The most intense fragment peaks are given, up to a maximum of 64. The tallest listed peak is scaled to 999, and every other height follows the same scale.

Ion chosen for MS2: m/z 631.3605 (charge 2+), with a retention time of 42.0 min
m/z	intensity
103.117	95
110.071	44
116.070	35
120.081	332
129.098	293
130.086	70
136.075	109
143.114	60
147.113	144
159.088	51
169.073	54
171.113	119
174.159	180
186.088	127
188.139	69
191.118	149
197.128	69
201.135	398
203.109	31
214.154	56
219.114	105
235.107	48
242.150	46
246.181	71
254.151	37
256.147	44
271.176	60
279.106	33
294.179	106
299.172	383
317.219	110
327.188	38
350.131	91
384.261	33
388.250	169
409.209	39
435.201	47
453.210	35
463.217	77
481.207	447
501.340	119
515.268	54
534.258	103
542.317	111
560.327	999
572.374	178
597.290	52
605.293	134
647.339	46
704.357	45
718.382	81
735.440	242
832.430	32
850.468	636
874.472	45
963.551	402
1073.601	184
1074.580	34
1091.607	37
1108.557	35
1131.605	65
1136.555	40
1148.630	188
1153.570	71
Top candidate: LGQIDYALAAVK
Posterior probability: 99%
Mods: none
Calculated mass: 1260.7078 Da
Precursor error: -1.1 ppm
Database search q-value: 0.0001
Measured neutral mass: 1260.706 Da
Fragment annotation:
y8 850.468
y9 963.551
b3 299.172
y7 735.440
y11 1148.630
y10-H2O 1073.601
y6 572.374
y1 147.113
y5 501.340
b2 171.113
y3 317.219
imm Y 136.075
internal IDYA 463.217
y2 246.181
y1-NH3 130.086
y11-NH3 1131.605
a3 271.176
internal AAV 242.150
b8 874.472
y10 1091.607
y10-NH3 1074.580

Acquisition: Cleavage enzyme: trypsin.